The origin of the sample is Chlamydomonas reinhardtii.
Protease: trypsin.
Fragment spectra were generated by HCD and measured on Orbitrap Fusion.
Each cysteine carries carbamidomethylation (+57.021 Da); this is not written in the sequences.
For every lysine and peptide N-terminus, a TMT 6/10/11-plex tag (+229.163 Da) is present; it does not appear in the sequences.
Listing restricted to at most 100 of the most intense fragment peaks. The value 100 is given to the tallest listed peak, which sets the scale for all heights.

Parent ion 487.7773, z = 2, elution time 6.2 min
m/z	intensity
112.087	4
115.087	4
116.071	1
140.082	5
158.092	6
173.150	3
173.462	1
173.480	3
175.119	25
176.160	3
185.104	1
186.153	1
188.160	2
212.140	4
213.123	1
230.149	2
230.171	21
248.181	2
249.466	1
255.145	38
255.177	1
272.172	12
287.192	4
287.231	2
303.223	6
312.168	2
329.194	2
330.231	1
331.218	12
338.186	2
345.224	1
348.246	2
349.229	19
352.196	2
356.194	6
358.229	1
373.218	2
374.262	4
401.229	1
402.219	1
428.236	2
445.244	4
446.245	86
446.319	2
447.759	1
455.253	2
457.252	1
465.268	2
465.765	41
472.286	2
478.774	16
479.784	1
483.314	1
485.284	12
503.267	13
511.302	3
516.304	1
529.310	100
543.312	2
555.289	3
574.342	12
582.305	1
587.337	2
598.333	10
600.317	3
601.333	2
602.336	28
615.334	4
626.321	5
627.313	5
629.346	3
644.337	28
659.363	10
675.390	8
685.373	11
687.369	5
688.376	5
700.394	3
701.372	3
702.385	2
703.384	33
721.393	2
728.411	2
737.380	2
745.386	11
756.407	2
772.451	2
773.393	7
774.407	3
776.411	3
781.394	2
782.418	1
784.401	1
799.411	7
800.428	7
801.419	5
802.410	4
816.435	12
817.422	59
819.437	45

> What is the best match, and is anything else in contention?
TN(deam)GVTPR 99%

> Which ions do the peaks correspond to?
175.119 [y1]; 272.172 [y2]; 373.218 [y3]; 472.286 [y4]; 529.310 [y5]; 644.337 [y6]; 331.218 [b1]; 446.245 [b2]; 503.267 [b3]; 602.336 [b4]; 703.384 [b5]; 158.092 [y1-NH3]; 255.145 [y2-NH3]; 356.194 [y3-NH3]; 511.302 [y5-H2O]; 626.321 [y6-H2O]; 627.313 [y6-NH3]; 428.236 [b2-H2O]; 685.373 [b5-H2O]; 782.418 [b6-H2O]; 303.223 [a1]; 574.342 [a4]; 675.390 [a5]; 478.774 [parent-H2O^2+]; 112.087 [immonium R-NH3]; 230.171 [tag ion]

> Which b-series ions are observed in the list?
b1, b2, b3, b4 and b5.

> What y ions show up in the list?
y1, y2, y3, y4, y5 and y6.

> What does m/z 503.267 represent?
The annotation at m/z 503.267 is b3, which stands for the first 3 residues (TNG), charge 1+.